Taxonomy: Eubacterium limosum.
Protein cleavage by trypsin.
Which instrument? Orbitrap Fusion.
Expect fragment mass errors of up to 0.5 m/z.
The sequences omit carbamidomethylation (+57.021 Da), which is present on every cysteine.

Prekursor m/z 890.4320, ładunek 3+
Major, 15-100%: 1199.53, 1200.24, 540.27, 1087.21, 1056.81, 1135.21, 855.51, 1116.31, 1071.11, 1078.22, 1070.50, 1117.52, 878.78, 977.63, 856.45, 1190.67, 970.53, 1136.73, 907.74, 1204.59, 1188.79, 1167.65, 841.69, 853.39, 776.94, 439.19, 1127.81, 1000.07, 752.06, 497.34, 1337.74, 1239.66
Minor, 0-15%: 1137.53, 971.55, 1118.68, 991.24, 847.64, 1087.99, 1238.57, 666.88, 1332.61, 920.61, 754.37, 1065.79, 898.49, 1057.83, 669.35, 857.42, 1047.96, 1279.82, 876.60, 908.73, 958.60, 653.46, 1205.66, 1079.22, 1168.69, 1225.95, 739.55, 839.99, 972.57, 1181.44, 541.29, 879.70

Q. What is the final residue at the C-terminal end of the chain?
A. K = lysine.

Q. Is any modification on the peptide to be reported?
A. Negative.

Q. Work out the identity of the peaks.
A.
| m/z | ion |
|---|---|
| 439.19 | y3 +YEK |
| 540.27 | y4 +T |
| 653.46 | y5 +L |
| 754.37 | y6 +T |
| 855.51 | y7 +T |
| 970.53 | y8 +D |
| 1204.59 | y10 +SF |
| 1332.61 | y11 +Q |
| 666.88 | y11^2 |
| 752.06 | y13^2 +AV |
| 907.74 | y16^2 +PDV |
| 1087.21 | y19^2 +DDE |
| 1136.73 | y20^2 +V |
| 497.34 | b5 |
| 1167.65 | b11 |
| 1238.57 | b12 +A |
| 1337.74 | b13 +V |
| 669.35 | b13^2 |
| 776.94 | b15^2 +QS |
| 958.60 | b18^2 +FDT |
| 1065.79 | b20^2 +TL |
| 1116.31 | b21^2 +T |
| 1000.07 | b19-H2O^2 |
| 1056.81 | b20-H2O^2 |
| 1188.79 | b22-H2O^2 |
| 541.29 | y4 iso1 |
| 971.55 | y8 iso1 |
| 1168.69 | b11 iso1 |
| 1205.66 | y10 iso1 |

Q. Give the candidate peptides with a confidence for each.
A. GINLVDDEPDVAVQSFDTTLTYEK
Conf.: confident

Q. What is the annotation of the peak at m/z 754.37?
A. m/z 754.37 is labelled y6, which refers to the last 6 residues (TLTYEK), charge 1+.

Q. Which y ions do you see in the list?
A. y3, y4, y5, y6, y7, y8, y10, y11, y13, y16, y19 and y20.